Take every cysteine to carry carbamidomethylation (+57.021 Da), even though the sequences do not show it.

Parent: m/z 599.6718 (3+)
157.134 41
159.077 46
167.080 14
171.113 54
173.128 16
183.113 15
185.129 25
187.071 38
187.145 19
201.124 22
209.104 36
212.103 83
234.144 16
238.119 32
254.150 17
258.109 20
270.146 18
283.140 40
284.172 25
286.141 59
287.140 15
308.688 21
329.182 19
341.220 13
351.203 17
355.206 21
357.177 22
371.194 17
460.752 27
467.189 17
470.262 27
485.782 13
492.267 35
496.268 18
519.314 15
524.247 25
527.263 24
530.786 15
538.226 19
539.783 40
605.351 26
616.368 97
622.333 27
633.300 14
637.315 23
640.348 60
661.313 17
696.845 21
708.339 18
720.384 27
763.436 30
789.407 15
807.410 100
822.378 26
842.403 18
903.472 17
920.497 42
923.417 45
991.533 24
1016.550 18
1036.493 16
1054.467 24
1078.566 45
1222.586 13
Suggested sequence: EFLHLPPSIFPATLSK
Certainty: 0.90
Alternatives: none found
Chemical formula: C87H133N19O22
Theoretical neutral mass: 1795.9873 Da
Precursor mass error: +3.5 ppm
Share of listed intensity explained: 18%
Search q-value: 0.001
Ion assignments: 234.144 y2, 308.688 y6++, 519.314 y5, 527.263 b4, 616.368 y6, 622.333 b5-H2O, 640.348 b5, 763.436 y7, 903.472 b8-H2O, 1016.550 b9-H2O
Probably mixed in: VADALTNAVAHVDDMPNALSALSDLHAHK (5+), giving 171.113 b2, 284.172 y2, 286.141 b3, 355.206 y3, 357.177 b4, 470.262 b5, 492.267 y4, 605.351 y5, 720.384 y6, 807.410 y7, 920.497 y8, 991.533 y9, 1078.566 y10

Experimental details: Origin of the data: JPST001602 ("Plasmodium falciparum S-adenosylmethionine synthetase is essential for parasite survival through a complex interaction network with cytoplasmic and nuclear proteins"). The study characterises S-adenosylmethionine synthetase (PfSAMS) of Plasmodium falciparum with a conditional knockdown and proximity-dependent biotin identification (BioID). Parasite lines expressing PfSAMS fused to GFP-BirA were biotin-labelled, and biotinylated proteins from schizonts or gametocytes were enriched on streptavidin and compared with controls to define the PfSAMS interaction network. Recorded for this sample: organism: Plasmodium falciparum; strain: NF54; extract: streptavidin pull-down of biotinylated proteins; method: nanoLC-MS/MS Orbitrap Exploris 480 DDA positive mode. Digested with trypsin. The spectra were recorded with HCD fragmentation.